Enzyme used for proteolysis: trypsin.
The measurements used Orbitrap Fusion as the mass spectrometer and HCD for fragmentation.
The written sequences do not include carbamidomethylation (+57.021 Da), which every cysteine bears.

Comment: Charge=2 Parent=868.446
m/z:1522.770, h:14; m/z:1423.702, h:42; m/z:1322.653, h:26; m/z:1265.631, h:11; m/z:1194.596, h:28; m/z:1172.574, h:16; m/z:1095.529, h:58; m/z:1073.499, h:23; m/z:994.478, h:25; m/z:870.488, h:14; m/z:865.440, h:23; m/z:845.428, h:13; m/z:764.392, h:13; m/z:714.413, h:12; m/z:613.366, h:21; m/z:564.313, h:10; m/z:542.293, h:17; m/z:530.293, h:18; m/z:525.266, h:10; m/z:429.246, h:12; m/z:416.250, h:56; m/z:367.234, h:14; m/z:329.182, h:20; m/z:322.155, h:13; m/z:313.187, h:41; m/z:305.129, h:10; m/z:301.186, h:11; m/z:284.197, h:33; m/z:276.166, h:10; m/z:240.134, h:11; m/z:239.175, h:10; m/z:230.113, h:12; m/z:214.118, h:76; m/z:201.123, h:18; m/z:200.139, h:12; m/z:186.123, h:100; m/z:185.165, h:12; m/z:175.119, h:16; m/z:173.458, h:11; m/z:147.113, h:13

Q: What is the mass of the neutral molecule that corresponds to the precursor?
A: M = (m/z − 1.00728) × 2 = 1734.877 Da.

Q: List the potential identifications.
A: NVITGGVTETSFNPTAK (prob. 0.99)

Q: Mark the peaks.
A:
  186.123 a2
  214.118 b2
  1095.529 y10
  416.250 y4
  1194.596 y11
  994.478 y9
  865.440 y8
  329.182 ITGG internal
  201.123 y2-NH3
  530.293 y5
  542.293 b6
  1522.770 y15
  764.392 y7
  147.113 y1
  200.139 y2-H2O
  301.186 y3-H2O
  525.266 b6-NH3

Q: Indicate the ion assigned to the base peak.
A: At m/z 186.123: a2, corresponding to the first 2 residues (NV), charge 1+, minus CO.

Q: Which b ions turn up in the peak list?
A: b2 and b6.